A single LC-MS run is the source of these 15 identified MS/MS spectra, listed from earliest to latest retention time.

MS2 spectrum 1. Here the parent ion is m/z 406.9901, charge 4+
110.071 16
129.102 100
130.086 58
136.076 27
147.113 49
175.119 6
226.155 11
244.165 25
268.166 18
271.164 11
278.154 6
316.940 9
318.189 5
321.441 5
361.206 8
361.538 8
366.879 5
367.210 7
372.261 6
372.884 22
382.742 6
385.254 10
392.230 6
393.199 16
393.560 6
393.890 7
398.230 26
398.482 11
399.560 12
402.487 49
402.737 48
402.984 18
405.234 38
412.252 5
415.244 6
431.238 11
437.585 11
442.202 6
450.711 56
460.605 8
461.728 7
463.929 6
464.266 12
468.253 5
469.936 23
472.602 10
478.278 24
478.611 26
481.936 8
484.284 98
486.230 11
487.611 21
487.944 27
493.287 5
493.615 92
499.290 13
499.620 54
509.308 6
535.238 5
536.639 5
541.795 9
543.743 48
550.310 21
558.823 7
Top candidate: QPRPRPEVRPPPAK - 0.99
Fragment matches: {"147.113": "y1", "412.252": "y4", "509.308": "y5", "382.742": "y7 2+", "415.244": "y11 3+", "318.189": "b5 2+", "431.238": "b7 2+", "558.823": "b9 2+", "372.884": "b9 3+", "405.234": "b10 3+", "437.585": "b11 3+", "469.936": "b12 3+", "493.615": "b13 3+", "129.102": "y1-H2O", "130.086": "y1-NH3", "550.310": "b9-NH3 2+", "402.487": "parent-H2O 4+", "402.737": "parent-NH3 4+"}

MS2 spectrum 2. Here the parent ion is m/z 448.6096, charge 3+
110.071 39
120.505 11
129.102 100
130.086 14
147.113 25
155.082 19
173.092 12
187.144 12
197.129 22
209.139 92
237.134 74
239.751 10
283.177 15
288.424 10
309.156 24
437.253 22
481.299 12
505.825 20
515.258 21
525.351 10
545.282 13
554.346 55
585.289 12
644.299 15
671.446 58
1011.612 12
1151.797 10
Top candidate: HVPGPGKPVLSKK - 0.90
Fragment matches: {"147.113": "y1", "671.446": "y6", "505.825": "y10 2+", "554.346": "y11 2+", "237.134": "b2", "545.282": "b6", "129.102": "y1-H2O", "130.086": "y1-NH3", "209.139": "a2", "155.082": "internal PG", "197.129": "internal VP", "283.177": "internal PGK", "309.156": "internal PGPG", "437.253": "internal PGPGK", "110.071": "immonium H"}

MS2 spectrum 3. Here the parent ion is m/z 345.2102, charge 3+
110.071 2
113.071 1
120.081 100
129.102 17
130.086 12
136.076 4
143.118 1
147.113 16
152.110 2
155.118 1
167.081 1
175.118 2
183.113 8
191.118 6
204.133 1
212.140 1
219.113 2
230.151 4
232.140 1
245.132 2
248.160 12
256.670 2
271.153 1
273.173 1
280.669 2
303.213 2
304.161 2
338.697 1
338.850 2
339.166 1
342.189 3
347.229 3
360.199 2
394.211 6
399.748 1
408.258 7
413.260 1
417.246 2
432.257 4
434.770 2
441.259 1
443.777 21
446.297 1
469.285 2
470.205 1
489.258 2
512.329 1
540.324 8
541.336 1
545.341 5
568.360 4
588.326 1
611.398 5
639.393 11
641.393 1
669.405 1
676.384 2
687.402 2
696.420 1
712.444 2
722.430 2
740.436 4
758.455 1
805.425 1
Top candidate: FANRVVVTK - 0.99
Fragment matches: {"147.113": "y1", "248.160": "y2", "347.229": "y3", "446.297": "y4", "408.258": "y7 2+", "443.777": "y8 2+", "219.113": "b2", "489.258": "b4", "245.132": "b4 2+", "588.326": "b5", "129.102": "y1-H2O", "130.086": "y1-NH3", "230.151": "y2-H2O", "399.748": "y7-NH3 2+", "434.770": "y8-H2O 2+", "191.118": "a2", "271.153": "internal NR", "342.189": "internal ANR", "441.259": "internal ANRV", "469.285": "internal NRVV", "120.081": "immonium F"}

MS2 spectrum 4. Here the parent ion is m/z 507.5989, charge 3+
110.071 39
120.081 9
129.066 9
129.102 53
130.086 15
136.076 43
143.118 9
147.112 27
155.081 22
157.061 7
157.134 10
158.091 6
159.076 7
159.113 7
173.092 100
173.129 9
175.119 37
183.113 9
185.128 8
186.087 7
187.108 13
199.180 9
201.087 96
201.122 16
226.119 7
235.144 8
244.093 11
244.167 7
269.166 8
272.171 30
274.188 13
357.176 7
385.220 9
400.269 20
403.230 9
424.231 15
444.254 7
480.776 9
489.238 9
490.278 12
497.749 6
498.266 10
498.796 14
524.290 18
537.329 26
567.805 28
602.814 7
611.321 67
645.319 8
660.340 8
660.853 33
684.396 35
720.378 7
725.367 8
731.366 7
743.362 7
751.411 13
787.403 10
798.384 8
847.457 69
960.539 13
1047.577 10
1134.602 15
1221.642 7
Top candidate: AEVSSSIYFHKPR - 0.99
Fragment matches: {"175.119": "y1", "272.171": "y2", "400.269": "y3", "537.329": "y4", "269.166": "y4 2+", "684.396": "y5", "847.457": "y6", "424.231": "y6 2+", "960.539": "y7", "480.776": "y7 2+", "1047.577": "y8", "524.290": "y8 2+", "1134.602": "y9", "567.805": "y9 2+", "1221.642": "y10", "611.321": "y10 2+", "660.853": "y11 2+", "201.087": "b2", "158.091": "y1-NH3", "602.814": "y10-NH3 2+", "173.092": "a2", "159.113": "internal VS-CO", "173.129": "internal SI-CO", "183.113": "internal SI-H2O", "187.108": "internal VS", "201.122": "internal SI", "110.071": "immonium H", "120.081": "immonium F", "136.076": "immonium Y"}

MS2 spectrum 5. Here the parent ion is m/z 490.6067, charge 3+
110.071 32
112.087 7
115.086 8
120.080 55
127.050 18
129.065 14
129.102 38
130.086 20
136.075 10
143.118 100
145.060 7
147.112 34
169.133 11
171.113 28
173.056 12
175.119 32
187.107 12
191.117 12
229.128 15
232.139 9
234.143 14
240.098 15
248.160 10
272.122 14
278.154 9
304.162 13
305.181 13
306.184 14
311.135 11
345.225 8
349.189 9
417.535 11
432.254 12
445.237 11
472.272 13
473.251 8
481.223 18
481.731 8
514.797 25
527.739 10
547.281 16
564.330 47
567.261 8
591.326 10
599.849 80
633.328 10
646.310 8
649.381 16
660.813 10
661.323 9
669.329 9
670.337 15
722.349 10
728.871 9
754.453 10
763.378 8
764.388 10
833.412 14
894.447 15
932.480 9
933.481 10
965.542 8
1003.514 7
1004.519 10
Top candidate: GDVAVIRINSPNSK - 0.99
Fragment matches: {"147.112": "y1", "234.143": "y2", "445.237": "y4", "646.310": "y6", "514.797": "y9 2+", "564.330": "y10 2+", "599.849": "y11 2+", "649.381": "y12 2+", "173.056": "b2", "272.122": "b3", "129.102": "y1-H2O", "130.086": "y1-NH3", "591.326": "y11-NH3 2+", "145.060": "a2", "112.087": "immonium R-NH3"}

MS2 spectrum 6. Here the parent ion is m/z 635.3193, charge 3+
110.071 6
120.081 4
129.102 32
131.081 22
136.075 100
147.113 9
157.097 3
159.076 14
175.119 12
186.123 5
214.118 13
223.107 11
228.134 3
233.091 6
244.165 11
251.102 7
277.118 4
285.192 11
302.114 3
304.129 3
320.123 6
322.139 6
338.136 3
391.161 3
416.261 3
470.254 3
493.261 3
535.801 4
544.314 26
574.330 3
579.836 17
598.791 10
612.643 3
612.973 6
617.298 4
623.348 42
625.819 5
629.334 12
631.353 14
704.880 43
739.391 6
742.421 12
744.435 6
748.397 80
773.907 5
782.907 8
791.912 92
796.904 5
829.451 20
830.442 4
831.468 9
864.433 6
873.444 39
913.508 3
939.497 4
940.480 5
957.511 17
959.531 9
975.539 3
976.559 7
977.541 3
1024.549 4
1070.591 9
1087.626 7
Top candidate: SAYSSYSAPVSSSLSVRR - 0.90
Fragment matches: {"175.119": "y1", "1087.626": "y10", "544.314": "y10 2+", "579.836": "y11 2+", "623.348": "y12 2+", "704.880": "y13 2+", "748.397": "y14 2+", "791.912": "y15 2+", "873.444": "y16 2+", "159.076": "b2", "322.139": "b3", "1070.591": "y10-NH3", "535.801": "y10-NH3 2+", "739.391": "y14-H2O 2+", "782.907": "y15-H2O 2+", "864.433": "y16-H2O 2+", "304.129": "b3-H2O", "391.161": "b4-H2O", "131.081": "a2", "223.107": "internal YS-CO", "233.091": "internal YS-H2O", "251.102": "internal YS", "320.123": "internal YSS-H2O", "338.136": "internal YSS", "136.075": "immonium Y"}

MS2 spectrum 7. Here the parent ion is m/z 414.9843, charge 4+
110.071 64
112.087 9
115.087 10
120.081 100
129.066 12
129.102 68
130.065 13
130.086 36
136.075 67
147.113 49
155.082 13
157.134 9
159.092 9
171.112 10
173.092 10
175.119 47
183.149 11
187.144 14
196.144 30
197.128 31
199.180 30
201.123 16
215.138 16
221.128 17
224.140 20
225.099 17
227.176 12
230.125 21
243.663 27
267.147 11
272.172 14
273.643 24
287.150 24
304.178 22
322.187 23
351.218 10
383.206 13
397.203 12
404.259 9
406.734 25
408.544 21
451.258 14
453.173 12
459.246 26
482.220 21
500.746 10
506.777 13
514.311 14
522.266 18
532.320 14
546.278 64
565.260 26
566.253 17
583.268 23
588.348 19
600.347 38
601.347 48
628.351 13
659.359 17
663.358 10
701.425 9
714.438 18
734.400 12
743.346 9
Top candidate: FRPLNQAEILRGDK - 0.99
Fragment matches: {"147.113": "y1", "159.092": "y4 3+", "588.348": "y5", "701.425": "y6", "351.218": "y6 2+", "451.258": "y8 2+", "304.178": "b2", "514.311": "b4", "628.351": "b5", "129.102": "y1-H2O", "130.086": "y1-NH3", "406.734": "y7-H2O 2+", "506.777": "y9-NH3 2+", "287.150": "b2-NH3", "112.087": "immonium R-NH3", "120.081": "immonium F"}

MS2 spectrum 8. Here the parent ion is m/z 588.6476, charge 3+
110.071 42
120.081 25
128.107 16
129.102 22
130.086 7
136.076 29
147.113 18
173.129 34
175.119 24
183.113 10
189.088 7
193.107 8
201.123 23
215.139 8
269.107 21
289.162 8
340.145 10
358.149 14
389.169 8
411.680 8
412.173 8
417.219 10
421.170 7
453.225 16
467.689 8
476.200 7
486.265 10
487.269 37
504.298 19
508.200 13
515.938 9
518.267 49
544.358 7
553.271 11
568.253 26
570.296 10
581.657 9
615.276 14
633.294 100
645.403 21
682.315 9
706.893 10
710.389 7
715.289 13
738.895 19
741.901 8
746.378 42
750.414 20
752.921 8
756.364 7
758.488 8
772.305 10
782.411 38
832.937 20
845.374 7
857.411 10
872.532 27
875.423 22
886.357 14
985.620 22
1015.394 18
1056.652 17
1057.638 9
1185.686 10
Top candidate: VTSGSM(ox)EALNLTQLRK - 0.99
Fragment matches: {"147.113": "y1", "544.358": "y4", "645.403": "y5", "758.488": "y6", "872.532": "y7", "985.620": "y8", "1056.652": "y9", "1185.686": "y10", "710.389": "y12 2+", "738.895": "y13 2+", "782.411": "y14 2+", "832.937": "y15 2+", "201.123": "b2", "129.102": "y1-H2O", "130.086": "y1-NH3", "706.893": "y13-CH4SO 2+", "750.414": "y14-CH4SO 2+", "183.113": "b2-H2O", "173.129": "a2"}
Looks chimeric with: HMALDM(ox)GNEIDTQNR (3+), giving y1 175.119, b2 269.107, y2 289.162, b3 340.145, y3 417.219, b4 453.225, y4 518.267, b5 568.253, y5 633.294, b6 715.289, y6 746.378, y7 875.423, b8 886.357, b9 1015.394

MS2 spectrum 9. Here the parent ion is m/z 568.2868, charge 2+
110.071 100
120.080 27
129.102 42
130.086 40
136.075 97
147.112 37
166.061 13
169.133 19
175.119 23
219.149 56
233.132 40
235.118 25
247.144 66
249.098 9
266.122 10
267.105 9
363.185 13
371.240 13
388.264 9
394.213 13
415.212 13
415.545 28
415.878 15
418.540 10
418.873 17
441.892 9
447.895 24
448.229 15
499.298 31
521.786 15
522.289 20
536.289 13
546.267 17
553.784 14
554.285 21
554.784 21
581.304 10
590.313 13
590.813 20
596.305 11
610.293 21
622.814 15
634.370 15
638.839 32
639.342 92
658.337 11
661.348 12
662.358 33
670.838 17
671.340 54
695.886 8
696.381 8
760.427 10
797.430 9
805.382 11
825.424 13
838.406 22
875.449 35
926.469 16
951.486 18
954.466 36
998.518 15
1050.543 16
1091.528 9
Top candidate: M(ox)IDVNALTDK - 0.90
Fragment matches: {"147.112": "y1", "363.185": "y3", "661.348": "y6", "760.427": "y7", "875.449": "y8", "129.102": "y1-H2O", "130.086": "y1-NH3", "596.305": "b6-CH4SO", "233.132": "a2", "536.289": "parent-CH4SO 2+"}

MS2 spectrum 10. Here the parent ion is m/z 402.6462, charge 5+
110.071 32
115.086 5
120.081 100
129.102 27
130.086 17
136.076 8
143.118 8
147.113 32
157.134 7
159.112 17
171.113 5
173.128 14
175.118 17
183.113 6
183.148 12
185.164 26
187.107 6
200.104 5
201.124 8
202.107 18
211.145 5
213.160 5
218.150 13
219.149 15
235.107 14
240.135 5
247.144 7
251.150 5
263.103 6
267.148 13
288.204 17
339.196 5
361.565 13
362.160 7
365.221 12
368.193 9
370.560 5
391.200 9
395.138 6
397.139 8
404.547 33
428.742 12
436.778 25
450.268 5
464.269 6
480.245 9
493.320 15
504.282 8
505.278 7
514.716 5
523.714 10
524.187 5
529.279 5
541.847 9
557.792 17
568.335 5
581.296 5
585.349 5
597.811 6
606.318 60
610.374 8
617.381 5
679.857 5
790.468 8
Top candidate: RLQAAHLHPIAIFIRPR - 0.90
Fragment matches: {"175.118": "y1", "436.778": "y7 2+", "493.320": "y8 2+", "541.847": "y9 2+", "361.565": "y9 3+", "610.374": "y10 2+", "339.196": "b6 2+", "790.468": "b7", "464.269": "b8 2+", "504.282": "b9-NH3 2+", "110.071": "immonium H", "120.081": "immonium F"}

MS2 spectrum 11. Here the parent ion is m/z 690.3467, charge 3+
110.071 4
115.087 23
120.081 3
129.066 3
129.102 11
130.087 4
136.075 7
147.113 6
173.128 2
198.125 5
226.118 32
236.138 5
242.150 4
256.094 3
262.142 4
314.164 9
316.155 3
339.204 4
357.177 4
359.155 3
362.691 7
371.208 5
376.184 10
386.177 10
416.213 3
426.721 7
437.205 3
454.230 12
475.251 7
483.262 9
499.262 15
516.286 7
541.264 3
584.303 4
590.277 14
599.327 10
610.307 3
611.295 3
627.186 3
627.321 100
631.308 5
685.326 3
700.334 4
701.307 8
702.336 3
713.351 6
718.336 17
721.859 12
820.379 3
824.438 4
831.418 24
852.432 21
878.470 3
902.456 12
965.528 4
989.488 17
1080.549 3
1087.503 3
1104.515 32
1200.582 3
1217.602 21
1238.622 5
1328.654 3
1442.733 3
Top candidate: GRGDIQPQLDSALQDVNDK - 0.99
Fragment matches: {"147.113": "y1", "262.142": "y2", "376.184": "y3", "475.251": "y4", "590.277": "y5", "718.336": "y6", "831.418": "y7", "416.213": "y7 2+", "902.456": "y8", "989.488": "y9", "1104.515": "y10", "1217.602": "y11", "721.859": "y13 2+", "386.177": "b4", "499.262": "b5", "627.321": "b6", "314.164": "b6 2+", "362.691": "b7 2+", "852.432": "b8", "426.721": "b8 2+", "965.528": "b9", "483.262": "b9 2+", "1080.549": "b10", "1238.622": "b12", "129.102": "y1-H2O", "130.087": "y1-NH3", "359.155": "y3-NH3", "700.334": "y6-H2O", "701.307": "y6-NH3", "1087.503": "y10-NH3", "1200.582": "y11-NH3", "713.351": "y13-NH3 2+", "611.295": "b12-NH3 2+", "599.327": "a6", "824.438": "a8", "198.125": "internal QP-CO", "226.118": "internal QP", "242.150": "internal IQ", "339.204": "internal IQP", "357.177": "internal DIQ", "454.230": "internal DIQP", "541.264": "internal PQLDS"}

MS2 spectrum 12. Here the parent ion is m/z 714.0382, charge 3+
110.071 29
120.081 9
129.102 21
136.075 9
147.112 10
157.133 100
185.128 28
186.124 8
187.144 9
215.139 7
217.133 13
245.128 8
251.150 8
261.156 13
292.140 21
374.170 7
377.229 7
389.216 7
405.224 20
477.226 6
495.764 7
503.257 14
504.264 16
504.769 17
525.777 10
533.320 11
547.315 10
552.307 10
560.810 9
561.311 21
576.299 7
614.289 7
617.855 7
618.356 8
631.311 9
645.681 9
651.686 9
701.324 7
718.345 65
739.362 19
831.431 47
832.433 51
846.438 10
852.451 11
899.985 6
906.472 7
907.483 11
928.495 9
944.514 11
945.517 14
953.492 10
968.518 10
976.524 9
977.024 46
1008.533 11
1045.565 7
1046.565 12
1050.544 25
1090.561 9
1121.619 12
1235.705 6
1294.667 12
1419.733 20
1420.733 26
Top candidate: ALM(ox)TVGKEPFPTIYVDSQK - 0.99
Fragment matches: {"147.112": "y1", "477.226": "y4", "576.299": "y5", "739.362": "y6", "852.451": "y7", "953.492": "y8", "1050.544": "y9", "525.777": "y9 2+", "1294.667": "y11", "185.128": "b2", "846.438": "b8", "1090.561": "b10", "832.433": "b15 2+", "129.102": "y1-H2O", "157.133": "a2", "374.170": "internal EPF", "120.081": "immonium F", "136.075": "immonium Y"}

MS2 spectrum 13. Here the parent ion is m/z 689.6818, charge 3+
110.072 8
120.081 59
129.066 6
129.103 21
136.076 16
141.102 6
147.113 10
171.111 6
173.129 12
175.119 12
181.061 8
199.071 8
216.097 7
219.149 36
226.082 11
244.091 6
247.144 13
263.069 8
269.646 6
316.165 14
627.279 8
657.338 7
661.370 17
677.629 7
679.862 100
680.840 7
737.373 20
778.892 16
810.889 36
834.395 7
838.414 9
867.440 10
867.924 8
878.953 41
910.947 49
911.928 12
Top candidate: VFSLM(ox)DPNSPERVAFVSR - 0.90
Fragment matches: {"175.119": "y1", "679.862": "y12 2+", "737.373": "y13 2+", "810.889": "y14 2+", "867.440": "y15 2+", "910.947": "y16 2+", "247.144": "b2", "661.370": "y6-NH3", "778.892": "y14-CH4SO 2+", "878.953": "y16-CH4SO 2+", "316.165": "b3-H2O", "219.149": "a2", "171.111": "internal VA", "263.069": "internal M(ox)D", "120.081": "immonium F"}

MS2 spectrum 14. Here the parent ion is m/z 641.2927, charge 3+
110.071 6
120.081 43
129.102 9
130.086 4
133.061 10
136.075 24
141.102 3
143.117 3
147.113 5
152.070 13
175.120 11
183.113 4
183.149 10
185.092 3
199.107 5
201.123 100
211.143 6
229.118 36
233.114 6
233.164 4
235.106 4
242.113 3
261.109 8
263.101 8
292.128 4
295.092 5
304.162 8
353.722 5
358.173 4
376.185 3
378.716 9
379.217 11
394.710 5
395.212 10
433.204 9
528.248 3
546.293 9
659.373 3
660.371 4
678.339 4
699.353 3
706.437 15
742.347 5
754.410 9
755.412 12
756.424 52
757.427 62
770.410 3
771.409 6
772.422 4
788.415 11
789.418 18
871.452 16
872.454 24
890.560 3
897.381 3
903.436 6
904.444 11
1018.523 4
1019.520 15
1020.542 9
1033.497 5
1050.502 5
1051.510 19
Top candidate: FFGPGEFDPSVDVYAM(ox)K - 0.90
Fragment matches: {"147.113": "y1", "528.248": "y4", "742.347": "y6", "897.381": "b8", "129.102": "y1-H2O", "130.086": "y1-NH3", "120.081": "immonium F", "136.075": "immonium Y"}

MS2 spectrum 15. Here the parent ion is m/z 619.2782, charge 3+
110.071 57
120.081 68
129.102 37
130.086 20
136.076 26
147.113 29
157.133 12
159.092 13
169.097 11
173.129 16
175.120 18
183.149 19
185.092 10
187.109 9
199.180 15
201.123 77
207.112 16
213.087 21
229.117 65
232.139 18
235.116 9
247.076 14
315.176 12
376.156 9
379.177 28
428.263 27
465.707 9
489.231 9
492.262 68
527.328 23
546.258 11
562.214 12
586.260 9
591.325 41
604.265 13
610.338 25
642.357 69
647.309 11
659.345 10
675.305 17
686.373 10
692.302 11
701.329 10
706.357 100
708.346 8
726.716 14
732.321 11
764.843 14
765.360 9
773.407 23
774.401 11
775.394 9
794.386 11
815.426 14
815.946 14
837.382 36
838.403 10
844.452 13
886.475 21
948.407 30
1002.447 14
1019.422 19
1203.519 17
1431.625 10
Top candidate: LDLM(ox)DAGTDAMDVLM(ox)GR - 0.99
Fragment matches: {"175.120": "y1", "232.139": "y2", "379.177": "y3", "492.262": "y4", "591.325": "y5", "706.357": "y6", "837.382": "y7", "229.117": "b2", "489.231": "b4", "604.265": "b5", "675.305": "b6", "732.321": "b7", "948.407": "b9", "1019.422": "b10", "315.176": "y3-CH4SO", "428.263": "y4-CH4SO", "527.328": "y5-CH4SO", "642.357": "y6-CH4SO", "586.260": "b5-H2O", "201.123": "a2", "647.309": "a6", "376.156": "internal DLM(ox)"}

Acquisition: The study's record names Homo sapiens and Mus musculus. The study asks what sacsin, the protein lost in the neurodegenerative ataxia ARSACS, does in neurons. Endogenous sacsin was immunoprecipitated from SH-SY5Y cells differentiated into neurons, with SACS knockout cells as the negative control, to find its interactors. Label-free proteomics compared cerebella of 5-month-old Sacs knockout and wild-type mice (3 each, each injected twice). Sample conditions: strain: C57BL/6; material: cerebellum; genotype: Sacs knockout; extract: whole tissue lysate (8 M urea); method: Orbitrap Exploris 480. Peptides were generated by digestion with trypsin. The peptide ions were fragmented by HCD.